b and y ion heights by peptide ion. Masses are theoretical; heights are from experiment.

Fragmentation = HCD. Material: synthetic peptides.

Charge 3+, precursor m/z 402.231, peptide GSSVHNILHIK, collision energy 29
145.061 (I=239) [b2]
147.113 (I=185) [y1]
199.132 (I=30) [y3++]
255.674 (I=16) [y4++]
260.197 (I=182) [y2]
312.216 (I=17) [y5++]
369.237 (I=25) [y6++]
397.256 (I=252) [y3]
437.767 (I=999) [y7++]
468.220 (I=11) [b5]
473.249 (I=14) [b9++]
487.301 (I=327) [y8++]
510.340 (I=209) [y4]
529.791 (I=13) [b10++]
530.817 (I=958) [y9++]
574.333 (I=113) [y10++]
582.263 (I=22) [b6]
623.424 (I=84) [y5]
695.347 (I=28) [b7]
737.467 (I=227) [y6]
808.431 (I=14) [b8]
874.526 (I=78) [y7]

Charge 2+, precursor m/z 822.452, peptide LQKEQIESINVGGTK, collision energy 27
147.113 (I=67) [y1]
242.150 (I=368) [b2]
248.160 (I=34) [y2]
305.182 (I=45) [y3]
362.203 (I=250) [y4]
370.245 (I=96) [b3]
461.272 (I=81) [y5]
499.287 (I=293) [b4]
575.315 (I=206) [y6]
627.346 (I=124) [b5]
688.399 (I=74) [y7]
701.880 (I=999) [y13++]
740.430 (I=141) [b6]
765.910 (I=110) [y14++]
775.431 (I=259) [y8]
869.473 (I=70) [b7]
904.473 (I=461) [y9]
956.505 (I=35) [b8]
1017.557 (I=339) [y10]
1069.589 (I=57) [b9]
1145.616 (I=336) [y11]
1183.632 (I=32) [b10]
1274.659 (I=493) [y12]
1282.700 (I=53) [b11]
1339.722 (I=14) [b12]
1396.743 (I=16) [b13]
1402.754 (I=303) [y13]

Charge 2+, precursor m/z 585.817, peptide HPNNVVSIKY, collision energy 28
182.081 (I=205) [y1]
235.119 (I=427) [b2]
281.640 (I=36) [b5++]
310.176 (I=751) [y2]
374.690 (I=122) [b7++]
423.260 (I=62) [y3]
463.205 (I=26) [b4]
495.280 (I=70) [b9++]
510.292 (I=139) [y4]
517.287 (I=476) [y9++]
562.273 (I=119) [b5]
609.361 (I=101) [y5]
661.342 (I=271) [b6]
748.374 (I=391) [b7]
822.472 (I=40) [y7]
861.458 (I=999) [b8]
936.515 (I=201) [y8]
989.553 (I=29) [b9]
1033.568 (I=382) [y9]

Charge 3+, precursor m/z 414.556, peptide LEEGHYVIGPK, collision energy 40
147.113 (I=248) [y1]
243.134 (I=81) [b2]
244.166 (I=669) [y2]
301.187 (I=999) [y3]
407.235 (I=226) [y7++]
414.271 (I=427) [y4]
435.745 (I=97) [y8++]
471.240 (I=17) [b8++]
500.267 (I=18) [y9++]
513.340 (I=205) [y5]
566.257 (I=33) [b5]
676.403 (I=391) [y6]
729.320 (I=21) [b6]
813.462 (I=29) [y7]
828.389 (I=16) [b7]
870.483 (I=52) [y8]
999.526 (I=7) [y9]

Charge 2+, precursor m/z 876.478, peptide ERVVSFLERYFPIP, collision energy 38
116.071 (I=769) [y1]
286.151 (I=488) [b2]
558.812 (I=334) [b9++]
718.388 (I=481) [b6]
811.956 (I=999) [y13++]
818.946 (I=531) [b13++]
831.472 (I=480) [b7]
1268.667 (I=397) [y10]
1466.804 (I=388) [y12]

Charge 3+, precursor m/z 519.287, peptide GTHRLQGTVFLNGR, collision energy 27
159.076 (I=61) [b2]
175.119 (I=42) [y1]
226.622 (I=22) [b4++]
232.140 (I=31) [y2]
283.164 (I=15) [b5++]
296.135 (I=19) [b3]
303.672 (I=111) [y5++]
346.183 (I=287) [y3]
347.193 (I=243) [b6++]
353.206 (I=34) [y6++]
375.704 (I=124) [b7++]
426.228 (I=455) [b8++]
452.236 (I=73) [b4]
459.267 (I=480) [y4]
475.762 (I=294) [b9++]
496.270 (I=18) [y9++]
549.296 (I=158) [b10++]
565.320 (I=48) [b5]
605.838 (I=45) [b11++]
606.336 (I=999) [y5]
630.862 (I=188) [y11++]
662.860 (I=15) [b12++]
691.370 (I=36) [b13++]
693.379 (I=50) [b6]
699.392 (I=402) [y12++]
705.404 (I=255) [y6]
750.401 (I=45) [b7]
806.452 (I=57) [y7]
851.448 (I=108) [b8]
863.473 (I=155) [y8]
950.517 (I=118) [b9]
991.532 (I=20) [y9]
1097.585 (I=21) [b10]